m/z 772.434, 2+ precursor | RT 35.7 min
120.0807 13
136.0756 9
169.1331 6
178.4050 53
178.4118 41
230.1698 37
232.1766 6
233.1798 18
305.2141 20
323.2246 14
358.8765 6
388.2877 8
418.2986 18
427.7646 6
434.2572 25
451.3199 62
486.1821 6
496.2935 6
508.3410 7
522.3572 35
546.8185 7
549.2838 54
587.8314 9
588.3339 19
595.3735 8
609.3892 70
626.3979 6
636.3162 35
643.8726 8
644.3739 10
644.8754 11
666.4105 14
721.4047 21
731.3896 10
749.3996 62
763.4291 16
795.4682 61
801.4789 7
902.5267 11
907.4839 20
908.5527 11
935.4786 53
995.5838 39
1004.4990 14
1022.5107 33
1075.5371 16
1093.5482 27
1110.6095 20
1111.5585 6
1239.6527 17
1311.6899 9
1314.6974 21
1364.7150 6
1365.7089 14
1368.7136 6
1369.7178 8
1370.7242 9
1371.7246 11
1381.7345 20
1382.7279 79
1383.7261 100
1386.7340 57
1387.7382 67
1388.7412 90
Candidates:
1. [TMTpro]-EDSLWSAK[TMTpro], probability 99%
PTMs: a TMTpro tag on the N-terminus and a TMTpro tag on K8 | Chemical formula: C57[13C]14H112N12[15N]4O21 | Theoretical neutral mass: 1542.8539 Da | Share of listed intensity explained: 44% | Bonds covered: 7 of 7 | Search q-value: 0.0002 | Protein: Nibrin (NBN, O60934) | Residues: 628-635 | Stretches of unproven order: none
Fragment assignments:
y1 +K[TMTpro]	451.3199
y2 +A	522.3572
y3 +S	609.3892
y4 +W	795.4682
y5 +L	908.5527
y6 +S	995.5838
y7 +D	1110.6095
b1 +[TMTpro]-E	434.2572
b2 +D	549.2838
b3 +S	636.3162
b4 +L	749.3996
b5 +W	935.4786
b6 +S	1022.5107
b7 +A	1093.5482
b4-H2O	731.3896
b6-H2O	1004.4990
b7-H2O	1075.5371
a4	721.4047
a5	907.4839
prec-H2O^2	763.4291
tag ion	305.2141

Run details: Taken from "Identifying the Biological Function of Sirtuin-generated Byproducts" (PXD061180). organism=Homo sapiens. Conditions of this sample: strain: HCT116; material: cell lysate; extract: soluble fraction after 48-58 °C heat gradient; multiplexed treatments: water control, O-acetyl-ADP-ribose, ADP-ribose, nicotinamide, NAD, AMP (1 mM each). Peptides were generated by digestion with trypsin. Setup: Orbitrap Fusion Lumos, HCD.